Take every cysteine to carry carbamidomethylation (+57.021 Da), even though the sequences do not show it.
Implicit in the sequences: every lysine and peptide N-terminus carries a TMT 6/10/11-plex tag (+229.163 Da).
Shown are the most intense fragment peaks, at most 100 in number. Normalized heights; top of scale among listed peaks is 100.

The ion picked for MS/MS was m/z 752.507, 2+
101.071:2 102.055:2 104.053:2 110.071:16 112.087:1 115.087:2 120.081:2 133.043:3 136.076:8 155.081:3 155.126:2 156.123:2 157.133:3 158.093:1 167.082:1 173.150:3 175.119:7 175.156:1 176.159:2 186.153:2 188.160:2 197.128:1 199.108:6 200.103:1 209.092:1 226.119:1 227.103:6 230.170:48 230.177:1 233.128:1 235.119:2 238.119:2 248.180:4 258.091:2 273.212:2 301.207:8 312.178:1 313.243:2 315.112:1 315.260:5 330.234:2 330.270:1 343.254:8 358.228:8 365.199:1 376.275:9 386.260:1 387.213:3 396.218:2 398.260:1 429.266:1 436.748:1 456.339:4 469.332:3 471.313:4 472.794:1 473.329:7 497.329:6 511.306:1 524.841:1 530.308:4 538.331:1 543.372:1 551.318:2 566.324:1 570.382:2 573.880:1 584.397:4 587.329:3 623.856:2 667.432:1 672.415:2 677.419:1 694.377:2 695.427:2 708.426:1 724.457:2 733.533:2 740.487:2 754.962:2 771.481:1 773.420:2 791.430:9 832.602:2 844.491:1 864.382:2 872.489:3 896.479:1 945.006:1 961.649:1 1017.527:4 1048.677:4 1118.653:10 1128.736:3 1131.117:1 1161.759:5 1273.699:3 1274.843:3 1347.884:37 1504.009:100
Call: LLSEVKK
Posterior probability: 0.90
Mods: only the fixed ones
Monoisotopic mass: 1503.0005 Da
Intensity explained: 43%
Backbone bonds with an ion: 6 of 6
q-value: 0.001
Order not shown by the fragments: none
Marked peaks:
376.275,y1+
733.533,y2+
832.602,y3+
961.649,y4+
1048.677,y5+
524.841,y5++
1161.759,y6+
343.254,b1+
456.339,b2+
543.372,b3+
672.415,b4+
771.481,b5+
1128.736,b6+
315.260,a1+
1504.009,precursor+
102.055,imm(E)
230.170,tag ion

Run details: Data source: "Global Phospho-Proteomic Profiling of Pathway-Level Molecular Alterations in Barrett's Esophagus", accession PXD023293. Species of origin: Homo sapiens. The protease used was trypsin. Mass spectrometer used: Q Exactive HF-X. Multiply charged fragments may be listed at their singly charged m/z, since the data were charge-deconvoluted.